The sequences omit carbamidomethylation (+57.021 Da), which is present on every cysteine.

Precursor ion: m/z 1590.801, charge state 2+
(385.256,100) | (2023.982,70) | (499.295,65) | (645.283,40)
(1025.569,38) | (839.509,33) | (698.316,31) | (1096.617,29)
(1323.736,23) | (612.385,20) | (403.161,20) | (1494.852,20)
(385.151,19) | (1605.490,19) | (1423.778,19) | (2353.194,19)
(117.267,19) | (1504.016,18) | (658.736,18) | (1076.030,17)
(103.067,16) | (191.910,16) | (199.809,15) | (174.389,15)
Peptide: ITWDELAASGLPSCDAAVNLAGENILNPLR (confidence 90%)
Formula: C138H222N38O46S
Calculated mass: 3179.5921 Da
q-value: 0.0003
From protein: Epimerase family protein SDR39U1 (SDR39U1, Q9NRG7)
Protein positions: 39-68
Taxon: Homo sapiens
Labelled peaks:
(385.256,100) (y3) | (2023.982,70) (?) | (499.295,65) (y4) | (645.283,40) (b5)
(1025.569,38) (y9) | (839.509,33) (y7) | (698.316,31) (?) | (1096.617,29) (y10)
(1323.736,23) (y12) | (612.385,20) (y5) | (403.161,20) (internal TWD) | (1494.852,20) (?)
(385.151,19) (internal TWD-H2O) | (1605.490,19) (?) | (1423.778,19) (?) | (2353.194,19) (?)
(117.267,19) (?) | (1504.016,18) (?) | (658.736,18) (?) | (1076.030,17) (?)
(103.067,16) (?) | (191.910,16) (?) | (199.809,15) (?) | (174.389,15) (?)

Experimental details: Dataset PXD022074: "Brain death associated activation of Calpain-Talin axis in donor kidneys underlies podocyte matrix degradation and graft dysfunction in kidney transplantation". Sample from Homo sapiens. The study asks whether proteolytic degradation of podocyte cytoskeletal proteins in kidneys donated after brain death relates to post-transplant graft dysfunction. Pooled donor kidney biopsies from suboptimal and good outcome groups were separated by SDS-PAGE, and gel lanes were cut into slices for protein topography and migration analysis (PROTOMAP). Each pool was run in two aliquot lanes. Experimental condition: run type: fraction series; material: kidney cortex biopsy, pooled; fraction: gel slice 17. The digestion used trypsin. Which instrument? Q Exactive HF.